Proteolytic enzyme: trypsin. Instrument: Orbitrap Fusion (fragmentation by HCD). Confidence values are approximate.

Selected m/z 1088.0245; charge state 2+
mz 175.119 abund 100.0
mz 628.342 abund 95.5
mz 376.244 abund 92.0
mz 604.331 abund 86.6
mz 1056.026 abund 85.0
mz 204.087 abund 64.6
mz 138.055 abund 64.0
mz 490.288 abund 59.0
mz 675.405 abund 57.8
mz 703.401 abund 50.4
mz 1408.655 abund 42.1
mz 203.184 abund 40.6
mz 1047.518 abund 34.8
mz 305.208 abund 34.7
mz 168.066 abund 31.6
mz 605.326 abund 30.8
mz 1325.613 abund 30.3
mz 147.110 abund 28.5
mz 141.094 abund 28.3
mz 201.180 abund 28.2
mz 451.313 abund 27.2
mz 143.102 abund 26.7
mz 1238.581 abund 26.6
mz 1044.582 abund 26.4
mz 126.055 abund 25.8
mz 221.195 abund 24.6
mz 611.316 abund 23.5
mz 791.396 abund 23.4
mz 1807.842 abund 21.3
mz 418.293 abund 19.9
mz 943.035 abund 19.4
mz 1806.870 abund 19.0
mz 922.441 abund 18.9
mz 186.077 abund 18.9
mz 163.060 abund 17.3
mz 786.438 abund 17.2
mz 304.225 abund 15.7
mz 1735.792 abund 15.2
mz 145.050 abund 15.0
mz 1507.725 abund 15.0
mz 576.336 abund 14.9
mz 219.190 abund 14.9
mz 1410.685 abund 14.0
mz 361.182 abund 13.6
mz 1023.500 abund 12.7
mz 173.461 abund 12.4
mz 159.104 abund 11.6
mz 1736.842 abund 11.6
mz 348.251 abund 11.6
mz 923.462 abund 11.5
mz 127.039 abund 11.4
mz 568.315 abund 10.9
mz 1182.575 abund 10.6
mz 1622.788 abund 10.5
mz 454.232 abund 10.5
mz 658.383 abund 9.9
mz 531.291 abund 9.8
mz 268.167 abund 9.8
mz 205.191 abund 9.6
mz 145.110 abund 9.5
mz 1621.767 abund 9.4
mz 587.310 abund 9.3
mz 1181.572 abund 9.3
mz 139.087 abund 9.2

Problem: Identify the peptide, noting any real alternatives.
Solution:
1) (+304.21)-ANNVM(+15.99)SGGTTMYPGIADR (0.99)

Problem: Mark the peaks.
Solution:
- 175.119: y1
- 268.167: int(PGI)
- 348.251: a1
- 361.182: y3
- 376.244: b1
- 454.232: int(PGIAD)
- 490.288: b2
- 531.291: y5
- 576.336: a3
- 587.310: b3-NH3
- 604.331: b3
- 611.316: y6-NH3
- 628.342: y6
- 675.405: a4
- 703.401: b4
- 786.438: b5-CH4SO
- 791.396: y7
- 922.441: y8
- 1023.500: y9
- 1056.026: precursor-CH4SO²⁺
- 1181.572: y11
- 1182.575: y11 isotope
- 1238.581: y12
- 1325.613: y13
- 1408.655: y14-CH4SO
- 1507.725: y15-CH4SO
- 1621.767: y16-CH4SO